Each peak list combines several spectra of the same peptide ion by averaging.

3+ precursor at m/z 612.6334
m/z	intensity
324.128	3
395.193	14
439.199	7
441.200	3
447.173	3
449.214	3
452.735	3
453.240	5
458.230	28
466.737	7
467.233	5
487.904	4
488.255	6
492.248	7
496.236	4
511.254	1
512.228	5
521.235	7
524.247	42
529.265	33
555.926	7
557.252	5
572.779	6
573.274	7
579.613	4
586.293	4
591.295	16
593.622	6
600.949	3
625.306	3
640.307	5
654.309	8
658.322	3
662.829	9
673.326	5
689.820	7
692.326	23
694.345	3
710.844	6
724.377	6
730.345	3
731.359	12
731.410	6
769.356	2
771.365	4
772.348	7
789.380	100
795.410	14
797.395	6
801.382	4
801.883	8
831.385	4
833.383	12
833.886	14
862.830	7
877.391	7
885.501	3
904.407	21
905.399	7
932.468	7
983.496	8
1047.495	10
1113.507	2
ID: GLGM[Oxidation]HVIAHDPYAPADR
P(correct): 99%
PTMs: oxidation on M4; Calculated monoisotopic mass: 1834.8785 Da; Cleavages seen: 12 of 16
Peaks accounted for: AHD internal (324.128), y7(2+) (395.193), y4-17 (441.200), y4 (458.230), b9(2+) (466.737), b9(2+) 13C (467.233), y5-18 (511.254), b5 (512.228), y9(2+) (521.235), b10(2+) (524.247), y5 (529.265), y15(3+) (555.926), b11(2+) (572.779), b11(2+) 13C (573.274), precursor-64(3+) (591.295), y16(3+) (593.622), b12(2+) (654.309), y12(2+) (662.829), b13(2+) (689.820), y6 (692.326), b7 (724.377), y13(2+) (731.359), b8-64 (731.410), y7-18 (771.365), y7-17 (772.348), y7 (789.380), b8 (795.410), y15-64(2+) (801.382), b16(2+) (831.385), y15(2+) (833.383), y15(2+) 13C (833.886), y8 (904.407), y8 13C (905.399), b9 (932.468), b10-64 (983.496), b10 (1047.495)

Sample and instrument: The sample originates from Zea mays. Which fragmentation method? CID.